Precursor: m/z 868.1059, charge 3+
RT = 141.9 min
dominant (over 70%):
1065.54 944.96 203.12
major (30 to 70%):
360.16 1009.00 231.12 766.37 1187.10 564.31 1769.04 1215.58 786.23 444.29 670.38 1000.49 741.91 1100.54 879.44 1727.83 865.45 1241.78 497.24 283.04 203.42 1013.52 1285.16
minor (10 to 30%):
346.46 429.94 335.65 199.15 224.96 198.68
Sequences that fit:
1. VMELLQMC[Carbamidomethyl]DVVRDETLPELGVR (high, 90%)
Formula: C110H188N30O36S3
Precursor mass error: -0.2 ppm
Explained intensity: 44%
Bonds covered: 9 of 21
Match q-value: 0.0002
Protein: Cysteine--tRNA ligase, cytoplasmic (CARS1, A0A671X7Q2)
Order taken from the database: V1-M2, C8-D9, V10-L16, P17-E18, L19-R22
Annotated peaks: 203.12 is a2+, 231.12 is b2+, 360.16 is b3+, 444.29 is y4+, 670.38 is y6+, 741.91 is y13++, 879.44 is y15++, 944.96 is y16++, 1009.00 is y17++, 1065.54 is y18++

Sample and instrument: The sample was sourced from Sparus aurata. Sample conditions: material: liver; trial: hypoxia; time: 48 h. The digest was prepared with trypsin. The mass spectrometer used for acquisition was Q Exactive.